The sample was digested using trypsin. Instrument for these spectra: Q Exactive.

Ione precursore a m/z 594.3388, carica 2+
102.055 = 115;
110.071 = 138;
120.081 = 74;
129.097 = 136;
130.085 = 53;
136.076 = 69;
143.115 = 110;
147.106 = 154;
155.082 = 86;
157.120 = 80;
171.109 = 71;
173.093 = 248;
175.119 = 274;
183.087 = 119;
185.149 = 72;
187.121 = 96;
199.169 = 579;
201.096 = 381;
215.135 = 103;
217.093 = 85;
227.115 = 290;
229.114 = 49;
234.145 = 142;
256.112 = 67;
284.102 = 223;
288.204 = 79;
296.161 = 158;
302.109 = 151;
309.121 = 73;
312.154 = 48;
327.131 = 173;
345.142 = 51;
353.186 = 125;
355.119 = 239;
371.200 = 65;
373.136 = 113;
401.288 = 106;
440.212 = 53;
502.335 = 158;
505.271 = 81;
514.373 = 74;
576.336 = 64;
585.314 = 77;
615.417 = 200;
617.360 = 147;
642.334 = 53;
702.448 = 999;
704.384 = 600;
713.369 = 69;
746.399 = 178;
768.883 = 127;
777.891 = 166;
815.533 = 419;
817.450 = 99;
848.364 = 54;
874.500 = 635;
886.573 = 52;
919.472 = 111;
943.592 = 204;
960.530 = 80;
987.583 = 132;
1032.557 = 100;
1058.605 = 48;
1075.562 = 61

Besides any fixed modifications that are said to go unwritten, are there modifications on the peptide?
No.

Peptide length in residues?
It contains 11 residues.

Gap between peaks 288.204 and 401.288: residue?
The peaks are 113.084 apart, matching leucine or isoleucine (L/I) with residue mass 113.084.

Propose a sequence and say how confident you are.
  EDGAISTILIR	0.90

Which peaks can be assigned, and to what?
175.119	y1
288.204	y2
401.288	y3
514.373	y4
615.417	y5
702.448	y6
815.533	y7
886.573	y8
943.592	y9
373.136	b4
102.055	a1
345.142	a4